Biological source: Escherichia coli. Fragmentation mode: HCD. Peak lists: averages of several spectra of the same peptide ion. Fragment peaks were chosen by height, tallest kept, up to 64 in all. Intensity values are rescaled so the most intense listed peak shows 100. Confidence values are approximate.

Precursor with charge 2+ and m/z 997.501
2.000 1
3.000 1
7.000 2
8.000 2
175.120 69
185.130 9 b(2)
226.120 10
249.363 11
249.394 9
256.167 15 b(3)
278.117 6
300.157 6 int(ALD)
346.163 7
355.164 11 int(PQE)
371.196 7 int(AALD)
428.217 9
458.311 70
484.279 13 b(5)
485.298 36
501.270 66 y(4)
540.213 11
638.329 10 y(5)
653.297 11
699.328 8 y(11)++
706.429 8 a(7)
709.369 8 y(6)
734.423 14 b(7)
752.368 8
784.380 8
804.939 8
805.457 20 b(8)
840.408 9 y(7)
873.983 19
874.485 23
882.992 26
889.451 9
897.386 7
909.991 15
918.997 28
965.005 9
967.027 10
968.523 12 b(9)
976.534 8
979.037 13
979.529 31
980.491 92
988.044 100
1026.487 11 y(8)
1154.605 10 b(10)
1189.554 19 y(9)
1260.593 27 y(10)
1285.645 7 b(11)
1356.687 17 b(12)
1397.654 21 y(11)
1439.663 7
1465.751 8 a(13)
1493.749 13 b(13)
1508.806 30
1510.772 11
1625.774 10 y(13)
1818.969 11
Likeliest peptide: LAALDLHAYWMAHPQEK - very strong, 99%
Protein match: Uncharacterized protein YecA (yecA, P0AD05)